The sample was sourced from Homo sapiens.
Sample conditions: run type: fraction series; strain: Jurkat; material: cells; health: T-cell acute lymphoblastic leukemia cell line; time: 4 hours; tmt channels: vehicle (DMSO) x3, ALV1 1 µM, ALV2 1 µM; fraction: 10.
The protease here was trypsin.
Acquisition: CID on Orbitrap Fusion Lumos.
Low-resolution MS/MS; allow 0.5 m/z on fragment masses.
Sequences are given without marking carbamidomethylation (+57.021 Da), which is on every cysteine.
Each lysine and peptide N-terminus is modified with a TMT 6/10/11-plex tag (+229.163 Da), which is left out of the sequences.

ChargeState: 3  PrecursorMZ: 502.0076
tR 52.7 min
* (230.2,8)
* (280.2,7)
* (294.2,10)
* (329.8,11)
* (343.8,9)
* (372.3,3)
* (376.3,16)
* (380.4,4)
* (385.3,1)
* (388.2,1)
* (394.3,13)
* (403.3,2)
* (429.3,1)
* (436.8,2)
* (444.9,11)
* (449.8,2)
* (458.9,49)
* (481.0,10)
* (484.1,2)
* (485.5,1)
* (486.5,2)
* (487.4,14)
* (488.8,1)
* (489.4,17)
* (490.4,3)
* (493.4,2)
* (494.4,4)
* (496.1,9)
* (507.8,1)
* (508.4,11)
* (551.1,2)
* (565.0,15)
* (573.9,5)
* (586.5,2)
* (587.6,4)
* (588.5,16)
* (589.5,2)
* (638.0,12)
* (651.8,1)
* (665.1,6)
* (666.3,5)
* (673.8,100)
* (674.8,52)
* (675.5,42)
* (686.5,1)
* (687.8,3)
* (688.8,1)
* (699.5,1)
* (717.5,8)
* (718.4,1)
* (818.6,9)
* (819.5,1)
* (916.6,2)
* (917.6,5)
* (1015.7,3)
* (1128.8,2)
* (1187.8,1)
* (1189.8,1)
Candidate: KVTEVIK (99%)
Molecular formula: C61[13C]12H129N12[15N]3O17 | Calculated monoisotopic mass: 1503.0005 Da | Mass error: +0.3 ppm | Intensity explained: 39% | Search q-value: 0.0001 | Source protein: Uncharacterized protein CXorf38 (CXorf38, Q8TB03) | Organism: Homo sapiens | Precursor neutral mass: 1503.001 Da
Fragment ions: 458.9 (b4^2) | 489.4 (y2) | 588.5 (y3) | 376.3 (y1) | 565.0 (b6^2) | 394.3 (b3^2) | 508.4 (b5^2) | 294.2 (b1^2) | 343.8 (b2^2) | 818.6 (y5) | 496.1 (parent-H2O^3) | 717.5 (y4) | 917.6 (y6) | 587.6 (b1) | 490.4 (y2 iso1) | 1015.7 (b5) | 1128.8 (b6) | 916.6 (b4) | 589.5 (y3 iso1) | 819.5 (y5 iso1) | 718.4 (y4 iso1)